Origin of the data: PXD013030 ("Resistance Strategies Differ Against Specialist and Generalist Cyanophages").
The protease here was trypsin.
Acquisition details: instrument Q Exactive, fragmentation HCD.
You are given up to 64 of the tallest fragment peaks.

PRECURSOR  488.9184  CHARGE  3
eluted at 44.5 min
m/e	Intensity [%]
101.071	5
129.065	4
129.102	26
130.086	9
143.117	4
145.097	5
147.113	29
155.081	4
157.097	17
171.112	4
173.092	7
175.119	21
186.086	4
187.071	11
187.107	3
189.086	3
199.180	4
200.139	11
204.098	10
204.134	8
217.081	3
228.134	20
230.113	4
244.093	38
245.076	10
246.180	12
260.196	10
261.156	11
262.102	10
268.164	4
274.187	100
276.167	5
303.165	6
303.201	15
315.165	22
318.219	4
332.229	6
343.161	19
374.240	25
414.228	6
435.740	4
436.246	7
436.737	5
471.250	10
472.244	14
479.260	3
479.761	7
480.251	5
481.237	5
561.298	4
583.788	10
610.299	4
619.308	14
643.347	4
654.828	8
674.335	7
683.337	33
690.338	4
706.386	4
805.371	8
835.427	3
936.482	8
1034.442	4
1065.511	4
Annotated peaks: 129.102 is a2, 130.086 is y1-NH3, 147.113 is y1, 157.097 is b2, 200.139 is a3, 228.134 is b3, 332.229 is y2, 583.788 is y9++, 610.299 is y10-H2O++, 619.308 is y10++, 654.828 is y11++, 674.335 is y12-H2O++, 683.337 is y12++, 706.386 is y5, 835.427 is y6, 936.482 is y7
Candidate: VGAATETEMKDK(cam)K
Match confidence: 70%
Competing matches: n/a
Precursor neutral mass: 1463.733 Da